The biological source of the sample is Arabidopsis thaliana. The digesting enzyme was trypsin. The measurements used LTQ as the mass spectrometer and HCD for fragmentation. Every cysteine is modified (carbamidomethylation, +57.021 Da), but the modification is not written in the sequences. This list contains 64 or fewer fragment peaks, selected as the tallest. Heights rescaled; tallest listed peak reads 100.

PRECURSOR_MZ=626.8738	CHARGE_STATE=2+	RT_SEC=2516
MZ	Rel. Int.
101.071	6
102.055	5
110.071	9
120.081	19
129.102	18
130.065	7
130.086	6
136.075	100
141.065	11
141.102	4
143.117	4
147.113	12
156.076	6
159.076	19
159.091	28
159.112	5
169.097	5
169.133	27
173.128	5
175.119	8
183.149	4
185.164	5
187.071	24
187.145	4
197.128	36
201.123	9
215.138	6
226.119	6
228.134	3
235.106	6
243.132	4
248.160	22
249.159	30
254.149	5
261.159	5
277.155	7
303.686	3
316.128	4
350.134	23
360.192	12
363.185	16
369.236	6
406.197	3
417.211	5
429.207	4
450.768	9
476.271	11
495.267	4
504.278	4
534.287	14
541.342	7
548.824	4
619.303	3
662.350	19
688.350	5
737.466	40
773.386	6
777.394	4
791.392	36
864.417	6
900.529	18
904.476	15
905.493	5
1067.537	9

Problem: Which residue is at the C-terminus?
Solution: Arginine, written R.

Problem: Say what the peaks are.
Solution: {"175.12": "y1", "541.34": "y5", "737.47": "y7", "369.24": "y7²⁺", "900.53": "y8", "450.77": "y8²⁺", "548.82": "y10²⁺", "254.15": "b3", "129.10": "a2", "360.19": "internal-PVY", "417.21": "internal-YPVG", "136.08": "immonium Y"}

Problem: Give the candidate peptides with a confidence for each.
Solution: GVPVYPVGPLVR (prob. 99%)

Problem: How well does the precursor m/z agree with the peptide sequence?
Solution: The theoretical value, m/z 626.8742, yields a relative error of -0.7 ppm.

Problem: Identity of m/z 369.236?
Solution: The peak at m/z 369.236 is y7²⁺: the last 7 residues (PVGPLVR), charge 2+.

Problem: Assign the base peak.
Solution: m/z: 136.075 | Ion: immonium Y | Description: the immonium ion of tyrosine